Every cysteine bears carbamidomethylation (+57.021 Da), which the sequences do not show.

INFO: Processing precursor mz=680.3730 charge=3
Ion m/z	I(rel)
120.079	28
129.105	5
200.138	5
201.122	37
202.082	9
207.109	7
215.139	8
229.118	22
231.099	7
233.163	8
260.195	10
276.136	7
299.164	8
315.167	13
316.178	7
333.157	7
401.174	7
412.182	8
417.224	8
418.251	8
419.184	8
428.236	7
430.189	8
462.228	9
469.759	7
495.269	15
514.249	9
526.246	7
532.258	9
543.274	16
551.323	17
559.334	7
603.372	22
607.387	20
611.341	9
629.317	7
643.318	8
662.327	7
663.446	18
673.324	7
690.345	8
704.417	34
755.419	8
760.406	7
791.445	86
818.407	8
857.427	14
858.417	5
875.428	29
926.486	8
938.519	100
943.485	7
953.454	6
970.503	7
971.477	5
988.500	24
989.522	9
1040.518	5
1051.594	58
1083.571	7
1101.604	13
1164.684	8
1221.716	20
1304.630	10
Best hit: DLSNIFQGLLFSTTEILK
Match probability: 0.99
Matched intensity: 69%
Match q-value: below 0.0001
Neutral mass: 2038.097 Da
Order not fixed by the main ion series: D1-L2, S3-N4, T14-I16, L17-K18
Fragment ions:
y8: 938.519
y7: 791.445
y9: 1051.594
a2: 201.122
y6: 704.417
b8: 875.428
Imm-F: 120.079
b9: 988.500
b2: 229.118
y5: 603.372
y11: 1221.716
b5: 543.274
b8-H2O: 857.427
LSN internal: 315.167
b10: 1101.604
y2: 260.195
SN internal: 202.082
b4-H2O: 412.182
b4: 430.189
b6: 690.345
b7: 818.407
y10: 1164.684
b10-H2O: 1083.571
TE internal: 231.099
FQ internal: 276.136
FQG internal: 333.157
y8++: 469.759
b5-NH3: 526.246
b6-NH3: 673.324
b9-H2O: 970.503
b9-NH3: 971.477

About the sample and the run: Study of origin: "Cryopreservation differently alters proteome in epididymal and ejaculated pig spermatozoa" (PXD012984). The specimen is from Sus scrofa domesticus. Experimental condition: material: spermatozoa. Proteins were cut into peptides with trypsin. MS used: TripleTOF 5600.